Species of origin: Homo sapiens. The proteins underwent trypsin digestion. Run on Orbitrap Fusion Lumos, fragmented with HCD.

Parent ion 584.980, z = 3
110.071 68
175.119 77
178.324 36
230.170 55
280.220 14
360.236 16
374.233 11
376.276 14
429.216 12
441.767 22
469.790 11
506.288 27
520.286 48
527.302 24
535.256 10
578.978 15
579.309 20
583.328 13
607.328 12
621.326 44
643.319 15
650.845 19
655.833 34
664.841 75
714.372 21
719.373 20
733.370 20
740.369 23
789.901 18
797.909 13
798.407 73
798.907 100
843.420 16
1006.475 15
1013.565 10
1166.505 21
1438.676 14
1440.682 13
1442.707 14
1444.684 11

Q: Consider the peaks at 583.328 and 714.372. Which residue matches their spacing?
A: Between the peaks lies a gap of 131.044, matching methionine (M), for which the residue mass is 131.040.

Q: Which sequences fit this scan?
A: (tmt)-K(tmt)C(cam)YEMASHLR
Confidence: firm, 99%

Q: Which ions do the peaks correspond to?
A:
imm. H 110.071
y1 175.119
intact tag 230.170
b2^2+ 374.233
b4^2+ 520.286
prec-18^3+ 578.978
prec-17^3+ 579.309
y5 583.328
b6^2+ 621.326
b7-18^2+ 655.833
b7^2+ 664.841
y6 714.372
b8^2+ 733.370
y7 843.420
y8 1006.475
y9 1166.505